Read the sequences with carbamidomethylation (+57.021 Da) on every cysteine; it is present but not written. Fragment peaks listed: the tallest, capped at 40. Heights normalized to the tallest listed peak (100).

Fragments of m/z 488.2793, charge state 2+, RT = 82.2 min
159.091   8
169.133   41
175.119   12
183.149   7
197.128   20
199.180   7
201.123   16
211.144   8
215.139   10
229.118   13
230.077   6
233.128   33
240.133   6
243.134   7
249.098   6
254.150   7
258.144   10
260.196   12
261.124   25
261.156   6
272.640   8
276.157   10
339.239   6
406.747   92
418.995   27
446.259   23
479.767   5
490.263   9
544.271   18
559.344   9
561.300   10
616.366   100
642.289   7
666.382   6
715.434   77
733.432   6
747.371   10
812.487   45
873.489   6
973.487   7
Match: YPVGIGLEK [confident]
Modifications: none
Monoisotopic mass: 974.5437 Da
Error: +0.4 ppm
From protein: RCK C-terminal domain-containing protein (aq_414, O66730)
Observed mass: 974.544 Da
Fragment matches:
169.133: internal PV-CO
197.128: internal PV
215.139: internal LE-CO
233.128: a2
243.134: internal LE
254.150: internal PVG
258.144: y2-H2O
261.124: b2
276.157: y2
406.747: y8++
446.259: y4
479.767: precursor-NH3++
559.344: y5
616.366: y6
715.434: y7
812.487: y8

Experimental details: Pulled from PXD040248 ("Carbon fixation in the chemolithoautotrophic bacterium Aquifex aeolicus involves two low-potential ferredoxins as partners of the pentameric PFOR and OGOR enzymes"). The specimen is from Aquifex aeolicus. Peptides were produced with trypsin as the protease. Note that the data were acquired on Q Exactive with HCD fragmentation.